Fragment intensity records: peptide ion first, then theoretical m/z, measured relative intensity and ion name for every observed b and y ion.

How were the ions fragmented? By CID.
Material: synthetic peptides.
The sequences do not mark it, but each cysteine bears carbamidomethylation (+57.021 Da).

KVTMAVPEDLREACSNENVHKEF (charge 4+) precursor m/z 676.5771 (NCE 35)
[228.171, 2] "b2+"
[266.152, 1] "b5++"
[280.645, 1] "y4++"
[295.129, 1] "y2+"
[301.484, 1] "y7+++"
[315.686, 1] "b6++"
[329.218, 1] "b3+"
[330.179, 1] "y5++"
[364.212, 1] "b7++"
[368.509, 1] "y9+++"
[387.201, 3] "y6++"
[421.852, 1] "y10+++"
[423.224, 5] "y3+"
[451.722, 1] "y7++"
[457.243, 1] "b12+++"
[460.259, 1] "b4+"
[480.922, 1] "b13+++"
[486.247, 1] "b9++"
[508.743, 1] "y8++"
[531.296, 5] "b5+"
[534.266, 1] "b14+++"
[540.579, 1] "y13+++"
[552.259, 1] "y9++"
[560.283, 9] "y4+"
[563.276, 1] "b15+++"
[578.274, 100] "y14+++"
[601.291, 1] "b16+++"
[616.616, 4] "y15+++"
[620.840, 1] "b11++"
[630.364, 13] "b6+"
[632.275, 3] "y10++"
[644.305, 3] "b17+++"
[659.351, 3] "y5+"
[659.630, 3] "y16+++"
[667.793, 8] "y11++"
[682.319, 1] "b18+++"
[685.361, 1] "b12++"
[720.879, 4] "b13++"
[725.004, 10] "y18+++"
[727.417, 1] "b7+"
[732.315, 1] "y12++"
[748.683, 4] "y19+++"
[761.028, 5] "b20+++"
[773.394, 5] "y6+"
[792.363, 9] "y20+++"
[800.895, 4] "b14++"
[810.365, 1] "y13++"
[826.046, 30] "y21+++"
[844.411, 3] "b15++"
[846.741, 10] "b22+++"
[856.460, 2] "b8+"
[859.069, 15] "y22+++"
[866.907, 4] "y14++"
[901.432, 5] "b16++"
[902.437, 4] "y7+"
[924.421, 2] "y15++"
[965.953, 5] "b17++"
[971.487, 21] "b9+"
[988.942, 2] "y16++"
[1016.480, 1] "y8+"
[1022.975, 5] "b18++"
[1037.468, 74] "y17++"
[1072.509, 4] "b19++"
[1084.571, 1] "b10+"
[1087.003, 6] "y18++"
[1103.512, 1] "y9+"
[1122.521, 15] "y19++"
[1141.039, 1] "b20++"
[1188.041, 4] "y20++"
[1238.565, 1] "y21++"
[1240.672, 1] "b11+"
[1263.542, 1] "y10+"
[1334.579, 1] "y11+"
[1440.752, 1] "b13+"
[1463.622, 1] "y12+"
[1619.723, 1] "y13+"
[1732.807, 1] "y14+"

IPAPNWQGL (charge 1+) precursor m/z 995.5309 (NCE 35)
[282.181, 1] "b3+"
[317.182, 1] "y3+"
[379.234, 1] "b4+"
[493.277, 6] "b5+"
[503.261, 6] "y4+"
[617.304, 2] "y5+"
[679.356, 18] "b6+"
[714.357, 100] "y6+"
[785.394, 25] "y7+"
[807.415, 36] "b7+"
[864.436, 11] "b8+"
[882.447, 38] "y8+"

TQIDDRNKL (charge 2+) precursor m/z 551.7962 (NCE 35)
[230.114, 84] "b2+"
[260.197, 3] "y2+"
[323.188, 3] "y5++"
[343.198, 15] "b3+"
[365.180, 1] "b6++"
[374.240, 2] "y3+"
[380.701, 1] "y6++"
[422.201, 2] "b7++"
[437.243, 22] "y7++"
[458.225, 14] "b4+"
[486.249, 44] "b8++"
[501.272, 11] "y8++"
[530.341, 49] "y4+"
[573.251, 12] "b5+"
[645.368, 44] "y5+"
[729.353, 7] "b6+"
[760.395, 65] "y6+"
[843.396, 12] "b7+"
[873.479, 100] "y7+"
[971.490, 1] "b8+"
[1001.537, 1] "y8+"

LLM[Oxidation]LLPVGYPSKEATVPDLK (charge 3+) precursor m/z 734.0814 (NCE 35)
[227.175, 1] "b2+"
[260.197, 2] "y2+"
[286.176, 1] "y5++"
[372.219, 1] "y7++"
[374.211, 8] "b3+"
[375.224, 2] "y3+"
[472.277, 3] "y4+"
[487.295, 7] "b4+"
[500.787, 1] "y9++"
[544.303, 1] "y10++"
[571.345, 1] "y5+"
[592.830, 4] "y11++"
[600.379, 22] "b5+"
[664.886, 1] "b12++"
[672.393, 2] "y6+"
[674.361, 1] "y12++"
[697.432, 2] "b6+"
[702.872, 2] "y13++"
[743.430, 1] "y7+"
[752.406, 1] "y14++"
[764.926, 1] "b14++"
[796.500, 1] "b7+"
[800.933, 100] "y15++"
[853.522, 1] "b8+"
[857.475, 19] "y16++"
[864.984, 1] "b16++"
[872.472, 1] "y8+"
[914.017, 26] "y17++"
[971.024, 1] "b18++"
[987.534, 35] "y18++"
[1000.567, 1] "y9+"
[1016.585, 2] "b9+"
[1027.566, 1] "b19++"
[1044.077, 1] "y19++"
[1087.599, 1] "y10+"
[1113.638, 1] "b10+"
[1184.652, 1] "y11+"
[1200.670, 1] "b11+"
[1328.765, 1] "b12+"
[1347.715, 1] "y12+"
[1404.737, 1] "y13+"
[1457.807, 1] "b13+"
[1503.805, 1] "y14+"
[1528.844, 1] "b14+"
[1600.858, 1] "y15+"

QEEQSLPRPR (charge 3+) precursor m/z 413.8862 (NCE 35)
[175.119, 8] "y1+"
[214.640, 1] "y3++"
[258.108, 7] "b2+"
[263.166, 16] "y4++"
[272.172, 5] "y2+"
[319.708, 20] "y5++"
[363.224, 100] "y6++"
[387.151, 9] "b3+"
[427.254, 39] "y7++"
[428.273, 2] "y3+"
[484.743, 2] "b8++"
[491.775, 37] "y8++"
[525.326, 4] "y4+"
[533.270, 4] "b9++"
[556.296, 10] "y9++"
[602.242, 2] "b5+"
[638.410, 1] "y5+"
[715.326, 1] "b6+"
[725.442, 1] "y6+"
[982.543, 1] "y8+"

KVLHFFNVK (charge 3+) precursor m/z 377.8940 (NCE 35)
[147.113, 7] "y1+"
[171.131, 3] "b3++"
[228.171, 1] "b2+"
[239.660, 17] "b4++"
[246.181, 2] "y2+"
[254.150, 1] "y4++"
[313.195, 7] "b5++"
[327.684, 88] "y5++"
[341.255, 2] "b3+"
[360.224, 16] "y3+"
[386.729, 1] "b6++"
[396.214, 27] "y6++"
[443.750, 8] "b7++"
[452.756, 45] "y7++"
[478.314, 22] "b4+"
[493.285, 11] "b8++"
[502.290, 100] "y8++"
[507.293, 40] "y4+"
[625.382, 1] "b5+"
[654.361, 35] "y5+"
[772.450, 1] "b6+"
[791.420, 3] "y6+"
[886.493, 1] "b7+"
[904.504, 1] "y7+"

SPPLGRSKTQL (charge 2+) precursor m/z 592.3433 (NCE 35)
[185.092, 12] "b2+"
[260.160, 5] "y2+"
[282.145, 14] "b3+"
[361.208, 11] "y3+"
[395.229, 13] "b4+"
[395.233, 13] "y7++"
[452.250, 5] "b5+"
[462.767, 2] "b9++"
[489.303, 4] "y4+"
[500.301, 87] "y9++"
[526.796, 55] "b10++"
[548.827, 64] "y10++"
[576.335, 6] "y5+"
[608.352, 3] "b6+"
[695.383, 3] "b7+"
[732.436, 4] "y6+"
[789.458, 26] "y7+"
[823.478, 52] "b8+"
[902.542, 15] "y8+"
[924.526, 12] "b9+"
[999.595, 100] "y9+"

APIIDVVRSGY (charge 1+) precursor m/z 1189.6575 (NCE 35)
[395.265, 1] "b4+"
[482.236, 3] "y4+"
[510.292, 6] "b5+"
[581.304, 7] "y5+"
[609.361, 6] "b6+"
[680.373, 100] "y6+"
[708.429, 4] "b7+"
[795.400, 6] "y7+"
[864.530, 21] "b8+"
[908.484, 5] "y8+"
[951.562, 6] "b9+"
[1008.584, 15] "b10+"
[1021.568, 16] "y9+"
[1118.620, 4] "y10+"

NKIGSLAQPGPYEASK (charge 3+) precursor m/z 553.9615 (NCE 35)
[207.129, 1] "b4++"
[234.145, 1] "y2+"
[243.145, 9] "b2+"
[299.148, 2] "y5++"
[305.182, 1] "y3+"
[342.706, 14] "b7++"
[347.674, 3] "y6++"
[356.229, 7] "b3+"
[376.185, 2] "y7++"
[406.735, 62] "b8++"
[413.251, 3] "b4+"
[424.711, 100] "y8++"
[434.225, 4] "y4+"
[455.261, 6] "b9++"
[483.772, 7] "b10++"
[488.740, 12] "y9++"
[500.283, 9] "b5+"
[524.259, 9] "y10++"
[532.298, 13] "b11++"
[597.288, 2] "y5+"
[613.367, 13] "b6+"
[624.317, 6] "y12++"
[652.828, 15] "y13++"
[678.351, 4] "b13++"
[684.404, 19] "b7+"
[694.341, 8] "y6+"
[709.370, 25] "y14++"
[713.870, 4] "b14++"
[751.362, 6] "y7+"
[757.386, 7] "b15++"
[773.417, 7] "y15++"
[812.462, 41] "b8+"
[848.415, 91] "y8+"
[909.515, 1] "b9+"
[966.537, 1] "b10+"
[976.473, 2] "y9+"
[1047.510, 1] "y10+"
[1063.589, 1] "b11+"
[1160.595, 1] "y11+"

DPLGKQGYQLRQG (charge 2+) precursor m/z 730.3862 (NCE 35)
[204.098, 1] "y2+"
[213.087, 1] "b2+"
[320.177, 1] "b6++"
[326.171, 1] "b3+"
[360.199, 2] "y3+"
[383.193, 1] "b4+"
[411.217, 1] "y7++"
[430.219, 1] "b8++"
[473.283, 2] "y4+"
[475.246, 1] "y8++"
[494.248, 1] "b9++"
[511.287, 1] "b5+"
[539.294, 1] "y9++"
[550.790, 1] "b10++"
[567.804, 8] "y10++"
[601.342, 2] "y5+"
[624.346, 6] "y11++"
[628.841, 1] "b11++"
[639.346, 2] "b6+"
[672.873, 100] "y12++"
[692.870, 2] "b12++"
[696.367, 1] "b7+"
[764.405, 1] "y6+"
[821.426, 9] "y7+"
[859.431, 1] "b8+"
[949.485, 11] "y8+"
[987.489, 1] "b9+"
[1077.580, 1] "y9+"
[1100.573, 1] "b10+"
[1134.601, 5] "y10+"
[1247.686, 1] "y11+"
[1256.675, 1] "b11+"
[1344.738, 1] "y12+"

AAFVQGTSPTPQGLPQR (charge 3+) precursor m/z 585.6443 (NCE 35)
[175.119, 2] "y1+"
[200.619, 1] "y3++"
[257.161, 1] "y4++"
[285.672, 1] "y5++"
[290.150, 5] "b3+"
[303.178, 1] "y2+"
[349.701, 1] "y6++"
[389.218, 13] "b4+"
[398.227, 47] "y7++"
[400.230, 11] "y3+"
[497.277, 3] "y9++"
[513.314, 3] "y4+"
[517.277, 10] "b5+"
[540.793, 6] "y10++"
[570.336, 10] "y5+"
[574.298, 100] "b6+"
[591.317, 1] "y11++"
[619.828, 2] "y12++"
[675.346, 27] "b7+"
[683.857, 2] "y13++"
[698.394, 2] "y6+"
[733.392, 1] "y14++"
[762.378, 2] "b8+"
[795.447, 8] "y7+"
[842.444, 1] "y16++"
[859.431, 1] "b9+"
[896.495, 1] "y8+"
[960.479, 3] "b10+"
[993.548, 1] "y9+"
[1057.531, 1] "b11+"
[1355.695, 1] "b14+"

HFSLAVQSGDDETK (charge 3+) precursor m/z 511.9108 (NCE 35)
[147.113, 2] "y1+"
[189.105, 1] "y3++"
[243.129, 1] "b4++"
[248.160, 10] "y2+"
[278.648, 4] "b5++"
[285.135, 1] "b2+"
[304.132, 2] "y5++"
[328.182, 84] "b6++"
[332.643, 1] "y6++"
[372.167, 1] "b3+"
[376.159, 24] "y7++"
[377.203, 3] "y3+"
[392.211, 51] "b7++"
[435.727, 82] "b8++"
[440.188, 70] "y8++"
[464.238, 4] "b9++"
[485.251, 8] "b4+"
[489.722, 22] "y9++"
[521.751, 1] "b10++"
[525.241, 3] "y10++"
[556.288, 92] "b5+"
[579.265, 3] "b11++"
[607.257, 13] "y5+"
[625.299, 1] "y12++"
[643.786, 8] "b12++"
[655.356, 58] "b6+"
[664.278, 74] "y6+"
[694.310, 17] "b13++"
[751.310, 100] "y7+"
[783.415, 16] "b7+"
[879.369, 17] "y8+"
[978.437, 1] "y9+"